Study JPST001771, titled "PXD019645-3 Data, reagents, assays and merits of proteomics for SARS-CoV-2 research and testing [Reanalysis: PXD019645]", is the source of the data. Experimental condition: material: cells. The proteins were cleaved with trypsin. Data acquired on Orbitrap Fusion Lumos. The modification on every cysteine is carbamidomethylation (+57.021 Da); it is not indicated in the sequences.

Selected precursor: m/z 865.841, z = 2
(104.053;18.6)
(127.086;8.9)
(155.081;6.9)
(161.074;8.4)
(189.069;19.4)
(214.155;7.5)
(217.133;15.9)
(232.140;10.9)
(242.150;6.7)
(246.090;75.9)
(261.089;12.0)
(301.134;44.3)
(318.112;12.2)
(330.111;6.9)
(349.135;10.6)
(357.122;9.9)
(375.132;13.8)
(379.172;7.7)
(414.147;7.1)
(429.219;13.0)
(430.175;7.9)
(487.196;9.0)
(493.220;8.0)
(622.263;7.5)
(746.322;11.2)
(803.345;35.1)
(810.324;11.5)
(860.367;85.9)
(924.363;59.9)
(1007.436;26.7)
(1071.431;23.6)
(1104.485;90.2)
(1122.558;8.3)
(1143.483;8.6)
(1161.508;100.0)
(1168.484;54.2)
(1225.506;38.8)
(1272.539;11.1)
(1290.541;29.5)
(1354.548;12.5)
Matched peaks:
y2 +GR	232.140
y3 +M(ox)	379.172
y4 +N	493.220
y5 +E	622.263
y7 +GM	810.324
y9 +GG	924.363
y10 +F	1071.431
y11 +P	1168.484
y12 +G	1225.506
y13 +E	1354.548
b2 +MG	189.069
b3 +G	246.090
y4-CH4SO	429.219
y7-CH4SO	746.322
y8-CH4SO	803.345
y9-CH4SO	860.367
y10-CH4SO	1007.436
y11-CH4SO	1104.485
y12-CH4SO	1161.508
y13-CH4SO	1290.541
a2	161.074
int. GME	318.112
int. MEN-H2O	357.122
int. MEN	375.132
Imm-M	104.053
Interpretation: MGGMEGPFGGGMENM(ox)GR
Reliability: firm
Modified residues: oxidation on M15
Elemental formula: C68H107N21O24S4
Theoretical neutral mass: 1729.6681 Da
Matched intensity: 82%
Bonds covered: 12 of 16
Order taken from the database: M1-G2, G11-M12, G16-R17